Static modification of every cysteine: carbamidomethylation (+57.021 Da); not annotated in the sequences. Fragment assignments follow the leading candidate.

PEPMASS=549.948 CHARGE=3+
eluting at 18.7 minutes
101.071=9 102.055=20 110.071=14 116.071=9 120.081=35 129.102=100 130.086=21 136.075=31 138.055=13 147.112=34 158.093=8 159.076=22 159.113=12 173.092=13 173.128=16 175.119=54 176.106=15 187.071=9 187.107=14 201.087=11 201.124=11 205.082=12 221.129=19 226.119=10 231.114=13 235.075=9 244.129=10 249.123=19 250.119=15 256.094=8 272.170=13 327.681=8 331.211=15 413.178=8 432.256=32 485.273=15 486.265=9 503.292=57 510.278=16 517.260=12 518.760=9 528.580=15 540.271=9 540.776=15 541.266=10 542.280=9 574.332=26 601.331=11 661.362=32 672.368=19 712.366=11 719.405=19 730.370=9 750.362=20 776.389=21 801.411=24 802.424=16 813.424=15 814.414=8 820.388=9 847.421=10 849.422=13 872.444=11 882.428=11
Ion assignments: 120.081 F immonium, 136.075 Y immonium, 801.411 y8-H2O, 672.368 y7, 173.092 y2, 872.444 y9-H2O, 244.129 y3, 226.119 y3-H2O, 101.071 a2, 116.071 y1
Sequence: AGAAPYVQAFDSLLAGP
Estimated probability: 0.60
Observed mass: 1646.822 Da

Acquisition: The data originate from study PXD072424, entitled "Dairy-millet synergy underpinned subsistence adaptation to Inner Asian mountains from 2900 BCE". The sample material stems from Homo sapiens. Recorded for this sample: material: dental calculus; extract: EDTA demineralization, FASP tryptic digest. The proteins had been digested by trypsin. Acquisition was done on Q Exactive HF.